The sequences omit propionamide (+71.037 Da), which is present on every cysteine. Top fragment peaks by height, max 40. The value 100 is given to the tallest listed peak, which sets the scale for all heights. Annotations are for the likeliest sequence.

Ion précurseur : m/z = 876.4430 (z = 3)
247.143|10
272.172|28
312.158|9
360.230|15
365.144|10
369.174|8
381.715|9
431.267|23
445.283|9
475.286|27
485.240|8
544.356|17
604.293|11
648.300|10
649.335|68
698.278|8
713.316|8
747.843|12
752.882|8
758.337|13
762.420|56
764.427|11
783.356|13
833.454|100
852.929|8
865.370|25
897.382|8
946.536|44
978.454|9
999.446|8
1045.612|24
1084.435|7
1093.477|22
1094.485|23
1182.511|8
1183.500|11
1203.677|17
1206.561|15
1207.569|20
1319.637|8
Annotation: 475.286 is y4; 649.335 is y5; 762.420 is y6; 381.715 is y6(2+); 833.454 is y7; 946.536 is y8; 1045.612 is y9; 1203.677 is y11; 698.278 is b7; 897.382 is b9; 1182.511 is b12; 764.427 is y14-17(2+)
Proposed sequence: GGYFSGEQAGEVLESAVLALCSQLK
How sure: strong
Molecular formula: C115H183N29O39S
Calculated mass: 2626.2949 Da
From protein: Peroxisomal acyl-coenzyme A oxidase 3 (ACOX3, O15254)
Position in protein: 610-634
Species: Homo sapiens
Stretches of unproven order: G1-E7, Q8-A9, G10-V12, L13-E14, S15-A16, S22-K25

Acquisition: Species: Homo sapiens. For digestion, trypsin was used. Source instrument: timsTOF Pro.